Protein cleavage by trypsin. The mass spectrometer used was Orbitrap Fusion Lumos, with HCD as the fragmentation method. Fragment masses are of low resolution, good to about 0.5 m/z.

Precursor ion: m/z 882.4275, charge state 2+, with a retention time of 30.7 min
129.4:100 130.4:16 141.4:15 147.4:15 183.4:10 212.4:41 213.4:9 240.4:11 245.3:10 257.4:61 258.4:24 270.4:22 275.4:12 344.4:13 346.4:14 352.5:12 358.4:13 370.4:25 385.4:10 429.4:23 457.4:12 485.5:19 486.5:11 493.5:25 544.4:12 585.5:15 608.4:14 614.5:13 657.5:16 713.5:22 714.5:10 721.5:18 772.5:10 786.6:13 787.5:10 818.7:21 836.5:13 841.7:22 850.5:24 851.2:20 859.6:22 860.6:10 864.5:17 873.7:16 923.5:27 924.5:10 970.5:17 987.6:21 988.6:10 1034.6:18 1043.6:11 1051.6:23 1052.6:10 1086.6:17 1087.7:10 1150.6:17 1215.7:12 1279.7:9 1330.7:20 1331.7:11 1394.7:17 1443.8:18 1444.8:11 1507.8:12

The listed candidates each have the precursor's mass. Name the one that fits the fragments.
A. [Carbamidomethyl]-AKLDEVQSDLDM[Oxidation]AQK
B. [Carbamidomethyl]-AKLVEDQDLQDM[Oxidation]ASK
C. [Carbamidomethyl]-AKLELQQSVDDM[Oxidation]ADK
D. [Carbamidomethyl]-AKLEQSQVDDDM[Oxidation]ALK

Answer: A
Matching b and y ions: 22 for A, 11 for B, 8 for C and 8 for D.

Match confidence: 0.85
Peak annotations: 129.4 -> b1+ | 257.4 -> b2+ | 923.5 -> y8+ | 493.5 -> y4+ | 370.4 -> b3+ | 1051.6 -> y9+ | 841.7 -> b7+ | 713.5 -> b6+ | 485.5 -> b4+ | 721.5 -> y6+ | 1034.6 -> y9-NH3+ | 1150.6 -> y10+ | 1394.7 -> y12+ | 873.7 -> precursor-H2O++ | 147.4 -> y1+ | 346.4 -> y3+ | 608.4 -> y5+ | 614.5 -> b5+ | 836.5 -> y7+ | 1507.8 -> y13+ | 275.4 -> y2+ | 457.4 -> a4+ | 352.5 -> b3-H2O+ | 240.4 -> b2-NH3+ | 1043.6 -> b9+ | 714.5 -> b6+ M+1 | 924.5 -> y8+ M+1 | 1052.6 -> y9+ M+1 | 1279.7 -> y11+